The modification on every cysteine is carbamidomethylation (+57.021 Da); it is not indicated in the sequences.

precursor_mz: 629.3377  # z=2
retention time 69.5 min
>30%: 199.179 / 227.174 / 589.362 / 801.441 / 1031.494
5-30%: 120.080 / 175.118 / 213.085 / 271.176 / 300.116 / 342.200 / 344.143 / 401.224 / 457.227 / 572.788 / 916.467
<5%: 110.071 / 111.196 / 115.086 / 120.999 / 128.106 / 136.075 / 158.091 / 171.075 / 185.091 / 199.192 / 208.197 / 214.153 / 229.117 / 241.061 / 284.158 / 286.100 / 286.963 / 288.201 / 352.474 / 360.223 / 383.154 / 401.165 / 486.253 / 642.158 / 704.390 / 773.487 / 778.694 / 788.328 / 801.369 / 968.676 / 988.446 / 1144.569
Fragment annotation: y1 = 175.118, y2 = 288.201, y5 = 589.362, y6 = 704.390, y7 = 801.441, y7++ = 401.224, y8 = 916.467, y9 = 1031.494, y10 = 1144.569, y10++ = 572.788, b2 = 227.174, b3 = 342.200, b4 = 457.227, y1-NH3 = 158.091, y2-NH3 = 271.176, a2 = 199.179, int. DP-CO = 185.091, int. DP = 213.085, int. LD = 229.117, int. PDS = 300.116, int. LDD = 344.143, int. PDST = 401.165
Candidate sequences:
#1 LLDDPDSTLIR (99%)
Modified residues: none
Protein match: Bm4435 (Bm4435, A0A4E9EYK4)
Position in protein: 104-114
Cleavage: one end was not made by the enzyme

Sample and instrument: The origin of the sample is Brugia malayi. The sample was digested using trypsin. The mass spectrometer used was Q Exactive, with HCD as the fragmentation method.